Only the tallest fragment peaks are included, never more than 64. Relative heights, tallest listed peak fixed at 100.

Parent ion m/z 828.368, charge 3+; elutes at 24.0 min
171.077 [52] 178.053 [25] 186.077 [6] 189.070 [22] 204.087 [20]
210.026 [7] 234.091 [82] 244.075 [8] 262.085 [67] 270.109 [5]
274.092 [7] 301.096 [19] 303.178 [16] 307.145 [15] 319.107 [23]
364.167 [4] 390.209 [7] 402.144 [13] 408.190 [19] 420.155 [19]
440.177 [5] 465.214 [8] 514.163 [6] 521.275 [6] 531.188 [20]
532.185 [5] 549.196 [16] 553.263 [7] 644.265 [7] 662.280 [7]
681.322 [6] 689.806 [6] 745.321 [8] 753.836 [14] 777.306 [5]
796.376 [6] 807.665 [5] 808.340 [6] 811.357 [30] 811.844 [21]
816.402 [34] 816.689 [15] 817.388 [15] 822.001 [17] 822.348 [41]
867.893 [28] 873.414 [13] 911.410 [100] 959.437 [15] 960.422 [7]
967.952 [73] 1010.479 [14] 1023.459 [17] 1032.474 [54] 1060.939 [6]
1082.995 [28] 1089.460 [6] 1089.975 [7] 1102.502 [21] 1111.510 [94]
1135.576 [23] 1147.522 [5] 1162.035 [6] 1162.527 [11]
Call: C(cam)TGTELSLDQC(cam)AHHGTH(cam)ITC(cam)K (prob. 0.50) / C(cam)TGTELSLDQC(cam)AHH(cam)GTHITC(cam)K (prob. 0.20)
The doubt is over which residue is modified.
Peak identities for the first candidate:
234.091 → a2+
244.075 → b2-H2O+
262.085 → b2+
301.096 → b3-H2O+
307.145 → y2+
319.107 → b3+
402.144 → b4-H2O+
408.190 → y3+
420.155 → b4+
521.275 → y4+
531.188 → b5-H2O+
549.196 → b5+
644.265 → b6-H2O+
662.280 → b6+
689.806 → y11++
745.321 → y12-NH3++
753.836 → y12++
811.357 → y13++
816.402 → y6+
867.893 → y14++
873.414 → y7+
911.410 → y15++
959.437 → y16-NH3++
967.952 → y16++
1010.479 → y8+
1023.459 → y17-H2O++
1032.474 → y17++
1082.995 → y18++
1102.502 → y19-H2O++
1111.510 → y19++
1162.035 → y20++
1162.527 → y20++ iso1

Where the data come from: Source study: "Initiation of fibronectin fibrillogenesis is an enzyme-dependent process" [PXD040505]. Taxonomy: Homo sapiens. The study asks whether fibronectin fibril formation starts with an enzyme-dependent step before force transmission, namely fibronectin oxidation by lysyl oxidase family members. Mass spectrometry was used to detect oxidation of lysine residues on fibronectin. Proteins were digested with trypsin. Fragmentation technique: HCD.